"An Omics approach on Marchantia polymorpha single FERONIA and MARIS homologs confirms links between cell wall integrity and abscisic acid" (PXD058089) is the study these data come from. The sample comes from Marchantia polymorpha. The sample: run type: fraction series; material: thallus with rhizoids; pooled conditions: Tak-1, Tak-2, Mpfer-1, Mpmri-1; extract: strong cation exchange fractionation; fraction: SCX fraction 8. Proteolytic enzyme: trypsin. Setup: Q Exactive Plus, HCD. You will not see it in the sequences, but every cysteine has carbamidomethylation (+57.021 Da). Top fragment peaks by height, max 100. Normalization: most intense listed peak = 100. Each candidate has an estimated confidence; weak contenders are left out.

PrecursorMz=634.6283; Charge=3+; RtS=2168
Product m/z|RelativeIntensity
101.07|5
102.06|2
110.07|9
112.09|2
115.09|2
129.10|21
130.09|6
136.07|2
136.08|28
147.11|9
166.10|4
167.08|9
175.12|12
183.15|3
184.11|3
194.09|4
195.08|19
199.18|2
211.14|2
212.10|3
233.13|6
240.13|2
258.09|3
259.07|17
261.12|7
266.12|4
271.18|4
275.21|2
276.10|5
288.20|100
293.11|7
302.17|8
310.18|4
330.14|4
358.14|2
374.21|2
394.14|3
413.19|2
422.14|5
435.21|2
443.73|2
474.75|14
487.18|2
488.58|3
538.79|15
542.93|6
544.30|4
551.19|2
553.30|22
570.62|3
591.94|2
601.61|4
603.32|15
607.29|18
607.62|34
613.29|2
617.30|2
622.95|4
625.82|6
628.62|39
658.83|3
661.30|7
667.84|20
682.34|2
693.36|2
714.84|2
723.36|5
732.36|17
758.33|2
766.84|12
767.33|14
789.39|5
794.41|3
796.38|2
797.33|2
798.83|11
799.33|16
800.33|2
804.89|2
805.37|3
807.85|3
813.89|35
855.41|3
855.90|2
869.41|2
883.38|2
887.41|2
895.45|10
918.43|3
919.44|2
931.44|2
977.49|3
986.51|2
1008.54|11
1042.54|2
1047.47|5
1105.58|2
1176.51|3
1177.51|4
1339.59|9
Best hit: QM(+15.99)YEEEKPYREDLR (confidence 0.99)
Mods: oxidation on M2 | Chemical formula: C81H124N22O29S | Precursor mass error: +0.3 ppm | Cleavages seen: 9 of 13 | Protein: Eukaryotic translation initiation factor 3 subunit B (AXG93_2646s1190, A0A176W7B0) | Precursor neutral mass: 1900.863 Da | Order taken from the database: P8-D12
Peak labels:
m/z 101.07: a(1)
m/z 102.06: imm E
m/z 112.09: imm R-NH3
m/z 136.08: imm Y
m/z 175.12: y(1)
m/z 212.10: b(2)-CH4SO
m/z 233.13: internal PY-CO
m/z 258.09: b(2)-H2O
m/z 259.07: b(2)-NH3
m/z 261.12: internal PY
m/z 271.18: y(2)-NH3
m/z 276.10: b(2)
m/z 288.20: y(2)
m/z 293.11: internal YE
m/z 474.75: y(7)++
m/z 488.58: y(11)+++
m/z 538.79: y(8)++
m/z 542.93: y(12)+++
m/z 591.94: y(13)+++
m/z 603.32: y(9)++
m/z 613.29: parent-CH4SO+++
m/z 628.62: parent-H2O+++
m/z 658.83: y(10)-H2O++
m/z 661.30: internal PYRED
m/z 667.84: y(10)++
m/z 723.36: y(11)-H2O++
m/z 732.36: y(11)++
m/z 798.83: b(12)-H2O++
m/z 799.33: b(12)-NH3++
m/z 804.89: y(12)-H2O++
m/z 805.37: y(12)-NH3++
m/z 813.89: y(12)++
m/z 855.41: y(13)-CH4SO++
m/z 887.41: y(13)++